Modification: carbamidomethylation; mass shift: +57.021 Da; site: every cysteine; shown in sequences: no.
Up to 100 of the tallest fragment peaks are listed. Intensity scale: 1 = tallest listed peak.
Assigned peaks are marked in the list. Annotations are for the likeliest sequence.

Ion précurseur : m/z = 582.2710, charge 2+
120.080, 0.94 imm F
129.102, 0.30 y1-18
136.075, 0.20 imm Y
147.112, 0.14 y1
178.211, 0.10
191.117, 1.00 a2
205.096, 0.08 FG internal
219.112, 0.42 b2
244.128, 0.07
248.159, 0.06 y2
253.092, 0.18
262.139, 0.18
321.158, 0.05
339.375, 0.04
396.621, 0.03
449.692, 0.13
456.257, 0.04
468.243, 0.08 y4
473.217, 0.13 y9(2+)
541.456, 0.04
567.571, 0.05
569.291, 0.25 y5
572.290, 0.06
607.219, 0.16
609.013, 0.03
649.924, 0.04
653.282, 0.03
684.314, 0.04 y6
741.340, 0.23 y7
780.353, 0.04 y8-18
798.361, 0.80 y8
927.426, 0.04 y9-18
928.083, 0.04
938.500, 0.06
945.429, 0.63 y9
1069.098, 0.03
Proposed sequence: AFFGGDTGYTK - 0.99
Formula: C54H74N12O17; Calculated mass: 1162.5295 Da; Error: -1.8 ppm; Bond coverage: 8 of 10; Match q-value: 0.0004; Protein match: Zn-dependent hydrolase of the beta-lactamase fold-like protein (MSMEI_5488, I7FSV3); Protein's organism: Mycolicibacterium smegmatis; Observed mass: 1162.527 Da

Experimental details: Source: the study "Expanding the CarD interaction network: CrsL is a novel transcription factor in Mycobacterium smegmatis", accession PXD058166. Organism(s): Mycolicibacterium smegmatis. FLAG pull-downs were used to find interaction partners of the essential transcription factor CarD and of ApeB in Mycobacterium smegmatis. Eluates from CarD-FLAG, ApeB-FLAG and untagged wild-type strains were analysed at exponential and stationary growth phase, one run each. The sample: material: cells; genotype: CarD-FLAG; treatment: anhydrotetracycline induction; dose: 1 ng/mL anhydrotetracycline; time: stationary phase (24 h); medium: Middlebrook 7H9 with 0.2% glycerol and 0.05% Tween 80; extract: anti-FLAG immunoprecipitation eluate. Protein cleavage by trypsin. Instrument: Orbitrap Fusion Lumos; fragmentation: HCD.